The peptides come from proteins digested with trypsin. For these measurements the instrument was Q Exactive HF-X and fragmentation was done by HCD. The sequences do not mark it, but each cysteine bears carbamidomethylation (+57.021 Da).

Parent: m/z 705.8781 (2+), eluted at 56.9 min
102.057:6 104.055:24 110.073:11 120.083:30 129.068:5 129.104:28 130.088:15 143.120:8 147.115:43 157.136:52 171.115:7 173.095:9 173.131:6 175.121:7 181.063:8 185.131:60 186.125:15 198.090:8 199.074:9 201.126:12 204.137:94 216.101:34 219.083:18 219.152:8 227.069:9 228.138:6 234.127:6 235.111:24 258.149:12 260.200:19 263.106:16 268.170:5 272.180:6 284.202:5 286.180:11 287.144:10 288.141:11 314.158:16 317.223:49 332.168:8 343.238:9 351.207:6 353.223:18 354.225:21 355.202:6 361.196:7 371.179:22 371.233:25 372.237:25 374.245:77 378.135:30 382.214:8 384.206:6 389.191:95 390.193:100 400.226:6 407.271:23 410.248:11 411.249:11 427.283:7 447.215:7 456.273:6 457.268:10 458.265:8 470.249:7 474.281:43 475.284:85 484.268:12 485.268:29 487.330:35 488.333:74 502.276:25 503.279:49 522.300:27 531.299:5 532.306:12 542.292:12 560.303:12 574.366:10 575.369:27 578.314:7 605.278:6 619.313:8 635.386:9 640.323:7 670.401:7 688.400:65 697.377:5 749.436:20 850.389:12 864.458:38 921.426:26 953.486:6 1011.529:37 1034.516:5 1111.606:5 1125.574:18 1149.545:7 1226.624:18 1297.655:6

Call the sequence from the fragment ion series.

Since the precursor at m/z 705.8781 has charge 2+, its neutral mass is 1409.742 Da.

The y series goes from the C-terminus, and its starting value is water plus a proton (19.018):
y1 147.115: +128.097 = K
y2 260.200: +113.085 = L/I
y3 407.271: +147.071 = F
y4 522.300: +115.029 = D
y5 635.386: +113.086 = L/I
y6 749.436: +114.050 = N
y7 864.458: +115.022 = D
y8 1011.529: +147.071 = F
y9 1125.574: +114.045 = N
y10 1226.624: +101.050 = T
y11 1297.655: +71.031 = A
Spacing between the final y ion and MH+: 113.09 = L/I

b series (read from the N-terminus; start 1.007, a proton):
b2 185.131: +184.124 = a mass that would fit A + L/I
b3 286.180: +101.049 = T
b4 400.226: +114.046 = N

Answer: the peptide is LATNFDNIDFLK, with calculated mass 1409.719 Da. The mass differences alone cannot distinguish L from I.

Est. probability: 0.99
Identified fragments:
- y1, 147.115
- y2, 260.200
- y3, 407.271
- y4, 522.300
- y5, 635.386
- y6, 749.436
- y7, 864.458
- y8, 1011.529
- y9, 1125.574
- y10, 1226.624
- y11, 1297.655
- b2, 185.131
- b3, 286.180
- b4, 400.226
- y1-18, 129.104
- y1-17, 130.088
- y11-18(2+), 640.323
- b3-18, 268.170
- b4-18, 382.214
- a2, 157.136
- F immonium, 120.083